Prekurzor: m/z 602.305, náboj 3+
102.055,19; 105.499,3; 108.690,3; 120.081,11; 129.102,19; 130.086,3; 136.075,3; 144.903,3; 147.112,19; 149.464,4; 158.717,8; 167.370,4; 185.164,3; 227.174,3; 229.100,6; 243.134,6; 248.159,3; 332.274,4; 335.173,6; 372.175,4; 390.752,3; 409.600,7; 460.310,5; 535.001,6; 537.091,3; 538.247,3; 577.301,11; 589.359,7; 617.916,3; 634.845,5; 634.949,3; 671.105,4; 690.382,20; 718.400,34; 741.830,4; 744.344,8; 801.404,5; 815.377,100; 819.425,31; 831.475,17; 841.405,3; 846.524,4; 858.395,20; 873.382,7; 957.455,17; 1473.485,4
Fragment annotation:
819.425 y7
690.382 y6
102.055 Imm-E
129.102 y1-H2O
147.112 y1
577.301 y5
744.344 b7
873.382 b8
335.173 y3
801.404 y7-H2O
372.175 int. ELE
130.086 y1-NH3
Top hit: DGKTLNDELEIIEGMK
P(correct): 90%
Modified residues: none
Chemical formula: C76H129N19O29S
Calculated mass: 1803.8924 Da
Cleavages seen: 7 of 15
Protein: 60 kDa heat shock protein, mitochondrial (HSPD1, P10809)
Taxon: Homo sapiens
Observed mass: 1803.893 Da
Stretches of unproven order: D1-D7, I12-E13, G14-M15

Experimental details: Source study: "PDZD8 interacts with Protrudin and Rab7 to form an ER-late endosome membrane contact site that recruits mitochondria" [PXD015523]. In terms of species, the sample is from Homo sapiens. The study identifies interaction partners of the ER protein PDZD8 and of Protrudin (ZFYVE27) to characterise an ER–late endosome membrane contact site. Endogenous proteins were immunoprecipitated from crosslinked HCT116 cells with anti-PDZD8 or anti-Protrudin antibodies, or without antibody as control, in three biological replicates each, and analysed by label-free mass spectrometry. The sample: strain: HCT116; material: cells; treatment: DSP crosslinking; extract: immunoprecipitation, on-bead tryptic digest. The peptides result from digestion with trypsin. Instrument for these spectra: Q Exactive Plus. The peak lists were processed by MaxQuant, which moves fragments of known charge to their 1+ m/z.